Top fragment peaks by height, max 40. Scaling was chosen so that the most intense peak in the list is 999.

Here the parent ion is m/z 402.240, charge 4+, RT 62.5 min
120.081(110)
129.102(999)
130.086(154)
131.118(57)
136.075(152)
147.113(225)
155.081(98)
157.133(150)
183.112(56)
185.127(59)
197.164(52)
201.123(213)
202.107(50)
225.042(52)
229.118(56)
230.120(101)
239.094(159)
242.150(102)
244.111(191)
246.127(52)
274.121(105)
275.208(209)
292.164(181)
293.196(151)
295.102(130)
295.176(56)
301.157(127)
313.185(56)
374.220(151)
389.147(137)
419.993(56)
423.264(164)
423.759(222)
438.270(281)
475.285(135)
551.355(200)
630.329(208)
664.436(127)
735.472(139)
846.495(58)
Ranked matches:
* KIC[Carbamidomethyl]LDLQALLYKK (0.99)
Formula: C74H128N18O19S
Backbone bonds with an ion: 7 of 12
Protein match: Platelet factor 4 variant (PF4V1, P10720)
Residues whose order the peaks leave open: K1-D5, L6-Q7
Assigned peaks: 129.10 (y1-H2O), 438.27 (y3), 147.11 (y1), 423.76 (y7-NH3^2), 275.21 (y2), 630.33 (b5), 551.36 (y4), 130.09 (y1-NH3), 136.08 (Y immonium), 374.22 (a3), 735.47 (y6), 389.15 (int C[Carbamidomethyl]LD), 664.44 (y5), 313.19 (int LQA)

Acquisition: The sample was sourced from Homo sapiens. Digested with trypsin. The fragmentation method was HCD.